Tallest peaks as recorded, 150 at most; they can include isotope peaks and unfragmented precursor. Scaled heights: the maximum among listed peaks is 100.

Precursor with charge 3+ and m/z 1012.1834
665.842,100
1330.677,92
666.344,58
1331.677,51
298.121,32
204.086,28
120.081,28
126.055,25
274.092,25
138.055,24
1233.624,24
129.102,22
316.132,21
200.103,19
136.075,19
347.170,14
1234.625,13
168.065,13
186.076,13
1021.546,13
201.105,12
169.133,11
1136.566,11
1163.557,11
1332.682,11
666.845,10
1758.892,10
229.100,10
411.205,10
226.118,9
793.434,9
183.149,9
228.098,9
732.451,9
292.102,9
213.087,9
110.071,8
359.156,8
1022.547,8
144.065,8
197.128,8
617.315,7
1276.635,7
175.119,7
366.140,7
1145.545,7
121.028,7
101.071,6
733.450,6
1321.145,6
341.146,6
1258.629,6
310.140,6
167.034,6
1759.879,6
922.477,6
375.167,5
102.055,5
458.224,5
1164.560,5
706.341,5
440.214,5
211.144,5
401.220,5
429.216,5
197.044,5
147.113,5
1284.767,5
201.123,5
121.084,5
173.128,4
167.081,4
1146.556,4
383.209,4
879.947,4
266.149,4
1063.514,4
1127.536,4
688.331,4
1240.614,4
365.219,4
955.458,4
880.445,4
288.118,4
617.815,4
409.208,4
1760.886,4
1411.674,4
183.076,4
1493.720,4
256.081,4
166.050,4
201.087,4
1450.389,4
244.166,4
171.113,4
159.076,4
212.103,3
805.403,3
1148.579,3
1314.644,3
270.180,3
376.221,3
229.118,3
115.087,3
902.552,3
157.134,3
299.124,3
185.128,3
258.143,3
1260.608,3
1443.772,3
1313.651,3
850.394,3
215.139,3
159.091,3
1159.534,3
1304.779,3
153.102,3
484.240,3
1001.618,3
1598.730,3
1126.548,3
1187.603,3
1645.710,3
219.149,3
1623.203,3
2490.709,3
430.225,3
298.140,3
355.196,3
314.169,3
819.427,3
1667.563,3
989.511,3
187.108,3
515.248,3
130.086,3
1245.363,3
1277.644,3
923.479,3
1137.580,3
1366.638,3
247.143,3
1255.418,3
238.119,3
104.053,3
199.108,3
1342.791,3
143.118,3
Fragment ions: y11 2+ = 665.84 | y11 = 1330.68 | y11 2+ M+1 = 666.34 | y11 M+1 = 1331.68 | PMS-H2O internal = 298.12 | imm F = 120.08 | y10 = 1233.62 | PMS internal = 316.13 | y10 M+1 = 1234.63 | y8 = 1021.55 | PM-CO internal = 201.11 | y9 = 1136.57 | b12 = 1163.56 | y11 M+2 = 1332.68 | y11 2+ M+2 = 666.85 | y15 = 1758.89 | PM internal = 229.10 | y6 = 793.43 | IP-CO internal = 183.15 | PD internal = 213.09 | b4 = 359.16 | y8 M+1 = 1022.55 | y10 2+ = 617.32 | b13 = 1276.64 | b12-H2O = 1145.55 | b25-H2O 2+ = 1321.15 | b4-H2O = 341.15 | b13-H2O = 1258.63 | PPD internal = 310.14 | y7 = 922.48 | imm E = 102.06 | b5 = 458.22 | b12 M+1 = 1164.56 | b5-H2O = 440.21 | IP internal = 211.14 | IPMS internal = 429.22 | SL internal = 201.12 | imm F M+1 = 121.08 | SL-CO internal = 173.13 | b12-H2O M+1 = 1146.56 | y15 2+ = 879.95 | y15 2+ M+1 = 880.45 | b3 = 288.12 | y10 2+ M+1 = 617.82 | PPDV internal = 409.21 | EA-H2O internal = 183.08 | EA internal = 201.09 | AV internal = 171.11 | b2 = 159.08 | y11-NH3 M+1 = 1314.64 | y3 = 376.22 | VE internal = 229.12 | AI-CO internal = 157.13 | PMS-H2O internal M+1 = 299.12 | AI internal = 185.13 | y12 = 1443.77 | y11-NH3 = 1313.65 | b9 = 850.39 | LEA internal = 314.17 | b6 = 515.25 | b13 M+1 = 1277.64 | y7 M+1 = 923.48 | imm M = 104.05 | AV-CO internal = 143.12
Proposed sequence: GTEAVGSTFLEAIPMSLPPDVEFNRPFL
Estimated probability: 0.98
Molecular formula: C139H212N32O42S
Mass error: +4.2 ppm
Explained intensity: 58%
Protein match: Alpha-1-antiproteinase (SERPINA1, P34955)
Residues: 366-393
Protein's organism: Bos taurus
Order not fixed by the main ion series: G1-T2, S7-F9, L10-A12, P14-S16, F23-R25, P26-L28

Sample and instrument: Species listed for the study: Homo sapiens and Mycobacterium tuberculosis H37Rv. Recorded for this sample: material: exhaled breath condensate; extract: total protein, trypsin digest. The proteins underwent trypsin digestion. Instrument = Q Exactive HF-X.